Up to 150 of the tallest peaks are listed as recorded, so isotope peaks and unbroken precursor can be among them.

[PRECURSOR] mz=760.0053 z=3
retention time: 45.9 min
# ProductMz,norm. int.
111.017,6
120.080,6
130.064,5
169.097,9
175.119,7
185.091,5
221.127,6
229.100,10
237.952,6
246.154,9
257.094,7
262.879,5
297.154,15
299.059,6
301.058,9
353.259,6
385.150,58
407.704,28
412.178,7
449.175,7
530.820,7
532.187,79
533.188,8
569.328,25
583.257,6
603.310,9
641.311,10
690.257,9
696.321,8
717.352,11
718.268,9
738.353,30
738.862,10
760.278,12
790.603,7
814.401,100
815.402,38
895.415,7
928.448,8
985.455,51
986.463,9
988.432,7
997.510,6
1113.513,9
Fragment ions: 175.12 y1; 246.15 y2; 603.31 y5; 717.35 y6; 814.40 y7; 407.70 y7^2; 928.45 y8; 985.46 y9; 1113.51 y10; 641.31 y12^2; 385.15 b3-NH3; 532.19 b4-NH3; 718.27 b5-NH3; 169.10 internal-PA; 297.15 internal-PAQ; 412.18 internal-DPAQ; 120.08 imm. F; 533.19 b4-NH3 M+1; 815.40 y7 M+1; 986.46 y9 M+1
Peptide: C(+57.02)IQM(+15.99)WFDPAQGNPNEEVAR
Est. probability: 99%
Other candidates: nothing close
Modifications: carbamidomethylation on C1 and oxidation on M4
Error: -0.1 ppm
Explained intensity: 69%
Protein match: Folate receptor alpha (FOLR1, P15328)
Protein positions: 209-227
Taxon: Homo sapiens
Neutral mass: 2276.994 Da
Order not fixed by the main ion series: C1-D7, P8-A9, E15-V17

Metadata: Source organism: Homo sapiens. Experimental condition: material: urine; clinical group: healthy; extract: protein fraction (ultrafiltration retentate, digested); fraction: fraction 3-5; method: LC-MS/MS, Q Exactive. Ion dissociation was performed by HCD.